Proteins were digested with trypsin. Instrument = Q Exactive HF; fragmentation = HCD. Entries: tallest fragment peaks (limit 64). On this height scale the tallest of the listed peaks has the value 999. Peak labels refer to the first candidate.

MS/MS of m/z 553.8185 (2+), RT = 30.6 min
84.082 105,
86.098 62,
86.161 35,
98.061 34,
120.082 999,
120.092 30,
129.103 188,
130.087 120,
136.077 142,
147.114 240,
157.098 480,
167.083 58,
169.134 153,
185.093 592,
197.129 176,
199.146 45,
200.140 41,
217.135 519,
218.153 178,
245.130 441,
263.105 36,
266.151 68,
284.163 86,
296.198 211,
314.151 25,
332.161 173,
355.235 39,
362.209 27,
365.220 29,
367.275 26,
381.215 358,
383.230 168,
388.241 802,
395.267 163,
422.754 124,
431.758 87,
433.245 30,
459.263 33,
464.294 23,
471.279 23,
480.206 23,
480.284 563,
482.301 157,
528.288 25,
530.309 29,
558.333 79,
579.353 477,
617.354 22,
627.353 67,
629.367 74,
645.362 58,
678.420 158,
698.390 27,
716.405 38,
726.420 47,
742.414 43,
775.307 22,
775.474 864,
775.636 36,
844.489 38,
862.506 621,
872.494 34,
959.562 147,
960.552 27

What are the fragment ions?
147.114 = y1, 218.153 = y2, 381.215 = y3, 480.284 = y4, 579.353 = y5, 678.420 = y6, 775.474 = y7, 388.241 = y7^2, 862.506 = y8, 431.758 = y8^2, 959.562 = y9, 245.130 = b2, 332.161 = b3, 528.288 = b5, 627.353 = b6, 726.420 = b7, 129.103 = y1-H2O, 130.087 = y1-NH3, 200.140 = y2-H2O, 844.489 = y8-H2O, 422.754 = y8-H2O^2, 471.279 = y9-H2O^2, 314.151 = b3-H2O, 217.135 = a2, 157.098 = internal PS-CO, 167.083 = internal PS-H2O, 169.134 = internal PV-CO, 185.093 = internal PS, 197.129 = internal PV, 199.146 = internal VV, 266.151 = internal SPV-H2O, 284.163 = internal SPV, 296.198 = internal PVV, 362.209 = internal VVY, 383.230 = internal SPVV, 395.267 = internal PVVV, 433.245 = internal VVYA, 558.333 = internal PVVVY, 629.367 = internal PVVVYA, 84.082 = imm K-NH3, 120.082 = imm F, 136.077 = imm Y

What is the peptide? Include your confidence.
FPSPVVVYAK
Confidence in the match: 0.99
Not ruled out: n/a

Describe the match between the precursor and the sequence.
Theoretical m/z 553.8159; mass error +4.8 ppm.

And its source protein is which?
Calcium-activated chloride channel regulator 1 (CLCA1, Q2TU62), residues 604 to 613; number of other genes with the same peptide: 1.

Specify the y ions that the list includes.
y1, y2, y3, y4, y5, y6, y7, y8 and y9.